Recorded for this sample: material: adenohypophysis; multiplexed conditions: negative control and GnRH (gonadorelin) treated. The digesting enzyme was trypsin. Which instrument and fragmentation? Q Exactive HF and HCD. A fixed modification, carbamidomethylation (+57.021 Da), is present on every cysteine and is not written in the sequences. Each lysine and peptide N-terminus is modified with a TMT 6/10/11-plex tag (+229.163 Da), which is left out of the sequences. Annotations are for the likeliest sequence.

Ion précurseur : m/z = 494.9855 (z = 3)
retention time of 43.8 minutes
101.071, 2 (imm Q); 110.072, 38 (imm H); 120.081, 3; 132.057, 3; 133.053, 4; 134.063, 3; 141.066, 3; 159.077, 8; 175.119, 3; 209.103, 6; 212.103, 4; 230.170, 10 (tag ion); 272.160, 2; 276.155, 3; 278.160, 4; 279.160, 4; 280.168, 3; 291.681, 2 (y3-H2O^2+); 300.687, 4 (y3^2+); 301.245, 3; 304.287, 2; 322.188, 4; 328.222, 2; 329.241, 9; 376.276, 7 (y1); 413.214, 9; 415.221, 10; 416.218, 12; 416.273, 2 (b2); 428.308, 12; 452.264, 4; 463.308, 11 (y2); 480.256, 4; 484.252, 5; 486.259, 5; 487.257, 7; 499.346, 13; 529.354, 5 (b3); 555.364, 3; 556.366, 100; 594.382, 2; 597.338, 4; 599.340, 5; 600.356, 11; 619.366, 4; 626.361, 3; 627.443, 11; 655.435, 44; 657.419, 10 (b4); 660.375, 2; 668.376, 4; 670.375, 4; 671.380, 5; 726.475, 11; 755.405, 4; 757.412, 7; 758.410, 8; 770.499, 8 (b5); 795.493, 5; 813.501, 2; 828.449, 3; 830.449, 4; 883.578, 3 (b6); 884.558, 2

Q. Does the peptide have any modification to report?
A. No, none to report.

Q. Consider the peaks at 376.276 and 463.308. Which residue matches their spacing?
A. Spacing 87.032 -> serine (S), residue mass 87.032.

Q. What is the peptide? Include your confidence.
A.
#1 SVLQLLHSK [high]

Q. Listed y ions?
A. y1, y2 and y3.